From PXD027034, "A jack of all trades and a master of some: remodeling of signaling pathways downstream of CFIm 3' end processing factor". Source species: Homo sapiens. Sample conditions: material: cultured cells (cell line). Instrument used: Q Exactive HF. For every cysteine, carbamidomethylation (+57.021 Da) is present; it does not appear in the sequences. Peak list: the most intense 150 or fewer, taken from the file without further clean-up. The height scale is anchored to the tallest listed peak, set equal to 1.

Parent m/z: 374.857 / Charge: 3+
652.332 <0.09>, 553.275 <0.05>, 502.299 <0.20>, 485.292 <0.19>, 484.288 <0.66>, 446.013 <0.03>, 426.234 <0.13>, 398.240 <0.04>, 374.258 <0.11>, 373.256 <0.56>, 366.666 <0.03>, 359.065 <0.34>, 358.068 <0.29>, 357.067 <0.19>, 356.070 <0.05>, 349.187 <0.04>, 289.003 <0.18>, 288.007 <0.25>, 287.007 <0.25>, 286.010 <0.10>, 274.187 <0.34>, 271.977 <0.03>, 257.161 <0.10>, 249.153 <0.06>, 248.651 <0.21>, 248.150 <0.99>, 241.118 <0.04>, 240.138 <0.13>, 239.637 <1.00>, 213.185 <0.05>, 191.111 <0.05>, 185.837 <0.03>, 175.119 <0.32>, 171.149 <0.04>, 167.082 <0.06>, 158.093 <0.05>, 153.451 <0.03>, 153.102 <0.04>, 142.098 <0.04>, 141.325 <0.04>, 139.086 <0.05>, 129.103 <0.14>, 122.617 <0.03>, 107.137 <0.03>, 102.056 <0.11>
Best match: KEVS(ph)PEVVR
Reliability: confident
Modifications: phosphorylation on S4
Molecular formula: C45H80N13O18P
Intensity explained: 38%
Protein: Zinc finger CCCH domain-containing protein 13 (ZC3H13, Q5T200)
Protein positions: 195-203
Protein's organism: Homo sapiens
Stretches of unproven order: K1-P5
Assigned peaks: 175.119 = y1, 274.187 = y2, 373.256 = y3, 502.299 = y4, 158.093 = y1-NH3, 257.161 = y2-NH3, 484.288 = y4-H2O, 241.118 = b2-NH3, 426.234 = b4-H3PO4, 652.332 = b6-H3PO4, 366.666 = b6-H2O++, 102.056 = imm. E, 374.258 = y3 13C, 485.292 = y4-H2O 13C